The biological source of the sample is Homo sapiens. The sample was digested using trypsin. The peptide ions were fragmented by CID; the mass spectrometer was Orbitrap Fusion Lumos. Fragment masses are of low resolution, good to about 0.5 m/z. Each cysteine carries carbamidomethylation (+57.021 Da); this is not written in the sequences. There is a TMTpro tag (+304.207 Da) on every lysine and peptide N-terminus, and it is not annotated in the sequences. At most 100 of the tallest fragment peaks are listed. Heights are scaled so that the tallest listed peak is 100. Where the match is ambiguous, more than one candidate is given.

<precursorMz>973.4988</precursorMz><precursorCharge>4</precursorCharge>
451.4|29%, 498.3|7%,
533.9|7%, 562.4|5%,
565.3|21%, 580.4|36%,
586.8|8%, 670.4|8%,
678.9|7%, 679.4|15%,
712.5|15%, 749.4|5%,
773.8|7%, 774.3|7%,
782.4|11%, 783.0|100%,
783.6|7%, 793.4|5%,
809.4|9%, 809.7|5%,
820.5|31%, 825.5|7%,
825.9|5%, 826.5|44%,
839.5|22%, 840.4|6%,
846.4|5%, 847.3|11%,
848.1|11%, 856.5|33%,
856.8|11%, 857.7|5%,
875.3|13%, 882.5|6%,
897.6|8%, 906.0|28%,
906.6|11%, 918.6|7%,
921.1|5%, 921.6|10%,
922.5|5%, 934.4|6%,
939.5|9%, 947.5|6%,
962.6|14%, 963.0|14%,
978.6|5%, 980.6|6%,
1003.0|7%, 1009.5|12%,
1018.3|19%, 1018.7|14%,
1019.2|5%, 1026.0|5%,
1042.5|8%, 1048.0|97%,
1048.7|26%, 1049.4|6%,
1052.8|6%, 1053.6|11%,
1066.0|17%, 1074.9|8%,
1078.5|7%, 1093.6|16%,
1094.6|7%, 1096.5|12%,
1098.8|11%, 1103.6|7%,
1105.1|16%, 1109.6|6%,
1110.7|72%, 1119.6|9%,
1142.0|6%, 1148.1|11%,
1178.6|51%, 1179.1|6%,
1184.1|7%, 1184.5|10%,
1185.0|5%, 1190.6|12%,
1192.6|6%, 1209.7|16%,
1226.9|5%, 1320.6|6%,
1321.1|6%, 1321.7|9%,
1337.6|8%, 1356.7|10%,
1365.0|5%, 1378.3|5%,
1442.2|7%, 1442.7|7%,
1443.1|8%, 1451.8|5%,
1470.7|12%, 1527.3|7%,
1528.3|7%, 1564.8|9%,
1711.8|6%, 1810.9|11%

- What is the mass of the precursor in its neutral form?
  3889.966 Da. Working: subtract the proton mass 1.00728 from the m/z, then multiply by 4.

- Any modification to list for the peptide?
  No, none to report.

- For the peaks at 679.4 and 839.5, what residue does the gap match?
  The gap comes to 160.1. The residue that fits is cysteine (C) with carbamidomethylation, residue mass 160.0.

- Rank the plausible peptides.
  RPLNPLASGQGTSEENTFYSWLEGLCVEK
Posterior probability: 99%

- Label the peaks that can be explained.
  451.4 (y1), 533.9 (b7++), 562.4 (y2-H2O), 580.4 (y2), 679.4 (y3), 839.5 (y4), 840.4 (y4 isotope), 856.8 (b14++), 882.5 (b5), 921.6 (b15++), 1009.5 (y6), 1048.7 (b7-H2O), 1093.6 (b18-H2O++), 1184.5 (b19++), 1321.7 (b10-NH3), 1470.7 (b24++)

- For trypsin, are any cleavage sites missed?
  None were missed.

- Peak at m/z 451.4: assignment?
  The signal at m/z 451.4 is annotated y1: the last residue (K), charge 1+.

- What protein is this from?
  ERO1-like protein alpha (ERO1A, Q96HE7), residues 216 to 244.